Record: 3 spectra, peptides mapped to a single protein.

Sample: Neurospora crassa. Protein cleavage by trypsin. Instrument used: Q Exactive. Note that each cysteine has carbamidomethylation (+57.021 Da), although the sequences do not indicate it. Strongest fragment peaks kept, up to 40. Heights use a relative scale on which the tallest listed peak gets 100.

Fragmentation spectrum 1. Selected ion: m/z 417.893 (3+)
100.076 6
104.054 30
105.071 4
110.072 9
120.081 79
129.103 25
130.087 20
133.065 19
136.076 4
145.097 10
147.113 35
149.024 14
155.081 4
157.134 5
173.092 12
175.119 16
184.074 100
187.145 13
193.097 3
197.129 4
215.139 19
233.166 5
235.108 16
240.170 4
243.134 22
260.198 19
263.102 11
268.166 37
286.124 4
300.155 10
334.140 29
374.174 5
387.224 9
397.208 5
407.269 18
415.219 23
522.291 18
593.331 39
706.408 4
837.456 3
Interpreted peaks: imm(M) 104.054; imm(F) 120.081; y1-18 129.103; y1-17 130.087; a2 145.097; y1 147.113; b2-18 155.081; b2 173.092; internal TL-28 187.145; internal TL-18 197.129; internal TL 215.139; internal DF-28 235.108; internal LE 243.134; y2 260.198; internal DF 263.102; b3-18 268.166; internal LAD 300.155; internal ADF 334.140; internal LEM 374.174; a4 387.224; b4-18 397.208; y3 407.269; b4 415.219; y4 522.291; y5 593.331; y6 706.408; y7 837.456
Putative IDs:
1) ATLEMLADFLK	firm

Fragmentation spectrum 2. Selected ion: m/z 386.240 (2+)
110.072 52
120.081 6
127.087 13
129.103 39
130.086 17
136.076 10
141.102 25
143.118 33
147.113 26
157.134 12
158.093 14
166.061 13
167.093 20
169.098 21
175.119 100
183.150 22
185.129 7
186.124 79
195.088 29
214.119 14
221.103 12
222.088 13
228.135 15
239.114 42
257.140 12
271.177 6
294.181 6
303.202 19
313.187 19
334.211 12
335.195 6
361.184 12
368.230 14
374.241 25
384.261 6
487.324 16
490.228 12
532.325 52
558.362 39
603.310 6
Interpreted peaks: y1-18 129.103; y1-17 130.086; y1 147.113; a2 186.124; b2 214.119; internal AGV 228.135; y3 303.202; internal ALAG 313.187; y4 374.241; y5 487.324; y6 558.362
Putative IDs:
1) NVALAGVK	firm

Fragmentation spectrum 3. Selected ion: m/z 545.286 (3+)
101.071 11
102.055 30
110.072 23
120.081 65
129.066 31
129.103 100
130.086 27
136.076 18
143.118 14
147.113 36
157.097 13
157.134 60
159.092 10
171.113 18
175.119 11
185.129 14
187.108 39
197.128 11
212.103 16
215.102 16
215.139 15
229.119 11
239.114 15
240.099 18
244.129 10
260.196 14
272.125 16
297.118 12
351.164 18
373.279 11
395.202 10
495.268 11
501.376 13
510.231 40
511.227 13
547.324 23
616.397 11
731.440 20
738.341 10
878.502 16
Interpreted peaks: a1 101.071; imm(E) 102.055; imm(F) 120.081; y1-18 129.103; y1-17 130.086; y1 147.113; b2-18 239.114; b2-17 240.099; y2 260.196; internal GVD 272.125; b3-17 297.118; y3 373.279; b4-18 395.202; y8-18^2 495.268; y4 501.376; b5-18 510.231; y5 616.397; y6 731.440; b7-18 738.341; y7 878.502
Putative IDs:
1) QQGVDVEFDDKLLK	firm

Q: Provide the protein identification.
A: Ubiquitin-activating enzyme E1 1 (NCU04370, Q7RWR0).

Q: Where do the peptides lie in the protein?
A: NVALAGVK (68-75), QQGVDVEFDDKLLK (347-360), ATLEMLADFLK (662-672).

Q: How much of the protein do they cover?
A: A total of 33 of 1035 residues (3%).